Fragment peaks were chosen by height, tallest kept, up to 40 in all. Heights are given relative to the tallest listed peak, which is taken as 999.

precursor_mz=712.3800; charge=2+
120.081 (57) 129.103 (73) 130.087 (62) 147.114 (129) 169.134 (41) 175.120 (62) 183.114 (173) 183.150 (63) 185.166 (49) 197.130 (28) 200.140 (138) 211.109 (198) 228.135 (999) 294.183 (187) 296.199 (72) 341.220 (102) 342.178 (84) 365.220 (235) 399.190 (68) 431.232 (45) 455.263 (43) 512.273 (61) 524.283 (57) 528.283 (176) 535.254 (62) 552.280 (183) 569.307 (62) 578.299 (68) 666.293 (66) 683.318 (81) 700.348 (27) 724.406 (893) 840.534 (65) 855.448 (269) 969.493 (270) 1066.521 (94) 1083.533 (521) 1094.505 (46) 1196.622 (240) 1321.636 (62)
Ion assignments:
mz,ion
147.114,y1 +K
294.183,y2 +F
365.220,y3 +A
528.283,y4 +Y
724.406,y6 +PV
855.448,y7 +M
969.493,y8 +N
1083.533,y9 +N
1196.622,y10 +I
228.135,b2 +LN
341.220,b3 +I
455.263,b4 +N
569.307,b5 +N
700.348,b6 +M
129.103,y1-H2O
130.087,y1-NH3
211.109,b2-NH3
552.280,b5-NH3
683.318,b6-NH3
200.140,a2
169.134,int PV-CO
197.130,int PV
342.178,int NIN
431.232,int PVYA
578.299,int PVYAF
120.081,imm(F)
Best candidate: LNINNMPVYAFK (very high, 99%)
Modified residues: none
Theoretical neutral mass: 1422.7330 Da
Source protein: Leucine-rich repeat and immunoglobulin-like domain-containing nogo receptor-interacting protein 2 (LINGO2, Q7L985)
Species: Homo sapiens
Measured neutral mass: 1422.745 Da
Order taken from the database: L1-N2, P7-V8

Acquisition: The origin of the sample is Homo sapiens. Method used for fragmentation: HCD.